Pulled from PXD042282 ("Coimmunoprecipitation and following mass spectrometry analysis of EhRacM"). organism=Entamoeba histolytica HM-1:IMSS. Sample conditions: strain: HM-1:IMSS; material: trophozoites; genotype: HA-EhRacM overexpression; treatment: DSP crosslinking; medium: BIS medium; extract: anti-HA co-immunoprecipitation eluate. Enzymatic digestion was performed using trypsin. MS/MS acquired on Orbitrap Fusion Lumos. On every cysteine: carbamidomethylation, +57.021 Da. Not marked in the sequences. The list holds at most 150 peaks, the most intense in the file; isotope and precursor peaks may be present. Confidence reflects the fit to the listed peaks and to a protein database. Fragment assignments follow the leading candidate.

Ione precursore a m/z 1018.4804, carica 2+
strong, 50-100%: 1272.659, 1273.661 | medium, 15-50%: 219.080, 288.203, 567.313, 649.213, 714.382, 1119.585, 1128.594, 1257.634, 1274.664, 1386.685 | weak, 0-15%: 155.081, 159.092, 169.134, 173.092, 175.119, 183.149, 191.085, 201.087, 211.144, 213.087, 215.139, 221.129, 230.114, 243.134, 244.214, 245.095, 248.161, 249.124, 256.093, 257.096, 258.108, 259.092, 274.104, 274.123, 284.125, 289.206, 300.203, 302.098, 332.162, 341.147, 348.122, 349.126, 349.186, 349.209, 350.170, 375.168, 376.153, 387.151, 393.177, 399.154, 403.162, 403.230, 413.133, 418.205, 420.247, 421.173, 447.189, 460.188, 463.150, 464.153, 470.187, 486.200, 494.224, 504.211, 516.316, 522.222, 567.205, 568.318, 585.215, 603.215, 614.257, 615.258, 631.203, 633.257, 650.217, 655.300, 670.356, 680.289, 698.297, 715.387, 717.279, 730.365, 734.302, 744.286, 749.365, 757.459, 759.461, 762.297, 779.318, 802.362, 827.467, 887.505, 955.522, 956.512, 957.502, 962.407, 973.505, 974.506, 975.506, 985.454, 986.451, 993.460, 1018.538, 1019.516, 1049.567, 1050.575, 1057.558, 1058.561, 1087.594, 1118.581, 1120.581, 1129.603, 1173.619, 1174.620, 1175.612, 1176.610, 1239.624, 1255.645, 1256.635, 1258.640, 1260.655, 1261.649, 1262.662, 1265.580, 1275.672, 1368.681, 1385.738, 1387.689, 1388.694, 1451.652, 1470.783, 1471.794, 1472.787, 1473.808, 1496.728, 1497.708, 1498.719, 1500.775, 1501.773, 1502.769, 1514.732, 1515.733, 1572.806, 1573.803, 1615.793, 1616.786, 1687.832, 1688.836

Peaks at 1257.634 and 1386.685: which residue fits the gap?
Gap 129.051: glutamate (E), residue mass 129.043.

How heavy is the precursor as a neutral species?
2034.946 Da, i.e. (m/z − 1.00728) × 2.

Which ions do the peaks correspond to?
mz,ion
248.161,y2
349.209,y3
420.247,y4
567.313,y5
714.382,y6
827.467,y7
956.512,y8
1057.558,y9
1128.594,y10
1257.634,y11
1386.685,y12
1514.732,y13
1615.793,y14
274.104,b3
421.173,b4
522.222,b5
779.318,b7
1239.624,y11-H2O
1368.681,y12-H2O
1496.728,y13-H2O
1497.708,y13-NH3
749.365,y13-NH3 2+
256.093,b3-H2O
403.162,b4-H2O
504.211,b5-H2O
633.257,b6-NH3
762.297,b7-NH3
1451.652,b13-H2O
393.177,a4
494.224,a5
332.162,int. TFT-H2O
350.170,int. TFT
387.151,int. QEE
257.096,b3-H2O isotope
568.318,y5 isotope
715.387,y6 isotope
1058.561,y9 isotope
1129.603,y10 isotope
1258.640,y11 isotope
1387.689,y12 isotope
1388.694,y12 2nd isotope
1498.719,y13-NH3 isotope
1515.733,y13 isotope
1616.786,y14 isotope

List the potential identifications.
GDTFTQEEATELFFATTK - 0.99

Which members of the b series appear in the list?
b3, b4, b5 and b7.